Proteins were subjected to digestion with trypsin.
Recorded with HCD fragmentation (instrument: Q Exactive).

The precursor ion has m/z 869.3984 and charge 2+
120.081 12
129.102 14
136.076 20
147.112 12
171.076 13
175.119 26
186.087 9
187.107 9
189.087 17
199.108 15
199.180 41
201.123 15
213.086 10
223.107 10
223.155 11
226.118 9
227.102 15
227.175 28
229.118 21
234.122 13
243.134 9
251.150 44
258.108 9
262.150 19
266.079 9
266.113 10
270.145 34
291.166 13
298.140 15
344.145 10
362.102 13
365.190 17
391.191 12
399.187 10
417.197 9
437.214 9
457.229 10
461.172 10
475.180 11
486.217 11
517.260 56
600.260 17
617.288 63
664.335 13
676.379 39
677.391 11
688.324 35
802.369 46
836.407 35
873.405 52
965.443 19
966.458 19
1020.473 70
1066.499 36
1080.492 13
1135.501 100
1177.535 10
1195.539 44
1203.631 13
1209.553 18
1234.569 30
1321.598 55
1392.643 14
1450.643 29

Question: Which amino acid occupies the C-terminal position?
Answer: R (arginine).

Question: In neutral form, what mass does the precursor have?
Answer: A neutral mass of 1736.782 Da follows from (m/z − 1.00728) × 2.

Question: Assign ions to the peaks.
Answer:
y1: 175.119
y2: 262.150
y3: 391.191
y5: 617.288
y6: 688.324
y7: 802.369
y8: 873.405
y9: 1020.473
y10: 1135.501
y11: 1234.569
y12: 1321.598
y13: 1450.643
b2: 189.087
b4: 417.197
y5-NH3: 600.260
b2-H2O: 171.076
b3-H2O: 270.145
b4-H2O: 399.187
b5-H2O: 486.217
int(AN): 186.087
int(SV): 187.107
int(PE-CO): 199.108
int(VE-CO): 201.123
int(PE): 227.102
int(VE): 229.118
int(APE): 298.140
immonium F: 120.081

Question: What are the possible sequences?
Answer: {"TSVESVDFANAPEESR": "secure"}